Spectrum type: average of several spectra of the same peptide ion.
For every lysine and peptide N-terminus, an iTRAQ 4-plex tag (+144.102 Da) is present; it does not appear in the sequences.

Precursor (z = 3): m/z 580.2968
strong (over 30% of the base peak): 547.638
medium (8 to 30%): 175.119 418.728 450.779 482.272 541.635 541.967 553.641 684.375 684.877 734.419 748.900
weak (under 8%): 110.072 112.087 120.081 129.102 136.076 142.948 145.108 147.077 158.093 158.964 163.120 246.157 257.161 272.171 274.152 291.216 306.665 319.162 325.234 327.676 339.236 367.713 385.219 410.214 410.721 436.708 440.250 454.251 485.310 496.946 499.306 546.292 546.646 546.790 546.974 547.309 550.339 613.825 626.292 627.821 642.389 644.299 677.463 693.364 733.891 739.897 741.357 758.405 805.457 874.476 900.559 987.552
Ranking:
  ESHRLS(ph)APSYLVR (0.99)
Elemental formula: C70[13C]3H120N22[15N]O24P
Calculated monoisotopic mass: 1737.8685 Da
Matched intensity: 52%
Bonds covered: 6 of 12
Protein: Protein salvador homolog 1 (Sav1, Q8VEB2)
Position in protein: 90-102
Order taken from the database: S2-R4, L5-S6, P8-S9, Y10-V12
Annotated peaks:
| m/z | ion |
|---|---|
| 110.072 | immonium H |
| 112.087 | immonium R-NH3 |
| 136.076 | immonium Y |
| 145.108 | intact tag |
| 158.093 | y1-NH3 |
| 175.119 | y1 |
| 246.157 | a1 |
| 257.161 | y2-NH3 |
| 274.152 | b1 |
| 319.162 | b4-NH3 2+ |
| 327.676 | b4 2+ |
| 367.713 | y6 2+ |
| 418.728 | b6-H3PO4 2+ |
| 454.251 | b7-H3PO4 2+ |
| 546.292 | b9-H3PO4 2+ |
| 546.790 | b9-H3PO4 2+ isotope |
| 547.638 | precursor-H3PO4 3+ |
| 550.339 | y4 |
| 627.821 | b10-H3PO4 2+ |
| 733.891 | b12-H3PO4 2+ |
| 734.419 | y6 |
| 805.457 | y7 |
| 874.476 | y8-H3PO4 |

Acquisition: The biological material was derived from Mus musculus. Fragment ions were generated by HCD.